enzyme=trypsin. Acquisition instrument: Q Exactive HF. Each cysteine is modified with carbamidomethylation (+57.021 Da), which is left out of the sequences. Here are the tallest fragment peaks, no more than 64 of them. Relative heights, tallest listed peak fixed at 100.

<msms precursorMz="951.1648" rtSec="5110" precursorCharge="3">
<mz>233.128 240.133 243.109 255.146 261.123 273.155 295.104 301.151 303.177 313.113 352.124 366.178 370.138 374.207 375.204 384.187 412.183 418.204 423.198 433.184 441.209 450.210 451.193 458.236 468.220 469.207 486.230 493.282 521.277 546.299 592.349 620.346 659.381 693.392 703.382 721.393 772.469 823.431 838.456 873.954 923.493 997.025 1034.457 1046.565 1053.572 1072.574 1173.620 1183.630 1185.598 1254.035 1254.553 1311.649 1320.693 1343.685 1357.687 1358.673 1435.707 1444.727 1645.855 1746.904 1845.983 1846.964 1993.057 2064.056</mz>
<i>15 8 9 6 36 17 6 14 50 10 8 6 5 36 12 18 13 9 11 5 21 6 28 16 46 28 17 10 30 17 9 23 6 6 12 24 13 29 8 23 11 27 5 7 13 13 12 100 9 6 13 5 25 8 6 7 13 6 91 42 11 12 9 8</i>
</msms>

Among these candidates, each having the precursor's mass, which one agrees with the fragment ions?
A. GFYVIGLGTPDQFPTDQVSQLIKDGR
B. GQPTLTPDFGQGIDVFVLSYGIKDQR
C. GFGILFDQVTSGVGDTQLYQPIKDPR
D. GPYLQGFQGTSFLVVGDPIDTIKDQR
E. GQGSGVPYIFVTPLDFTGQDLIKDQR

The answer is E, GQGSGVPYIFVTPLDFTGQDLIKDQR.

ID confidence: 90%
Fragment annotation:
y2	303.177
y3	418.204
y4	546.299
y5	659.381
y6	772.469
y9	1072.574
y10	1173.620
y11	1320.693
y12	1435.707
y14	1645.855
y14++	823.431
y15	1746.904
y15++	873.954
y16	1845.983
y16++	923.493
y17	1993.057
y17++	997.025
y18++	1053.572
y20++	1183.630
b3	243.109
b6	486.230
b4-NH3	313.113
b5-NH3	370.138
b6-H2O	468.220
b6-NH3	469.207
a6	458.236
internal-PY-CO	233.128
internal-PY	261.123
internal-GSGV	301.151
internal-PYI	374.207
internal-PYIF	521.277
internal-PYIFV	620.346
internal-PYIFVT	721.393